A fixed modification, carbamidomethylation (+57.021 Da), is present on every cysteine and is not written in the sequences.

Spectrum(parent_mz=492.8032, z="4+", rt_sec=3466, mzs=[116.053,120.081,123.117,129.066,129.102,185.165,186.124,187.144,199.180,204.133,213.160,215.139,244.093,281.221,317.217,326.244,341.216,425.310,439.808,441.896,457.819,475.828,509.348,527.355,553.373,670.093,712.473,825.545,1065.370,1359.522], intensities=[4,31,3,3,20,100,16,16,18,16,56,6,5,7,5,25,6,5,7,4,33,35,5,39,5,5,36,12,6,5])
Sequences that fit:
* VLLVGADNFTLLGKPLLGK - high, 99%
Molecular formula: C93H158N22O24
Monoisotopic mass: 1967.1819 Da
Error: +0.9 ppm
Share of listed intensity explained: 75%
Bonds covered: 9 of 18
Protein match: Large ribosomal subunit protein bL21m (MRPL21, Q7Z2W9)
Protein positions: 133-151
Neutral mass: 1967.184 Da
Order not shown by the fragments: V1-L2, G5-A6, D7-L11, G13-K14, P15-L16, G18-K19
Annotation: {"y2": 204.133, "y3": 317.217, "y5": 527.355, "y7": 712.473, "y8": 825.545, "b2": 213.160, "b3": 326.244, "b4": 425.310, "b6": 553.373, "y1-H2O": 129.102, "y2-H2O": 186.124, "a2": 185.165, "internal GA": 129.066, "internal TL-CO": 187.144, "internal TL": 215.139, "internal GAD": 244.093, "internal LVGA": 341.216, "immonium F": 120.081}

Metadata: Source organism: Homo sapiens. Proteins were proteolysed with trypsin. Fragmentation | HCD.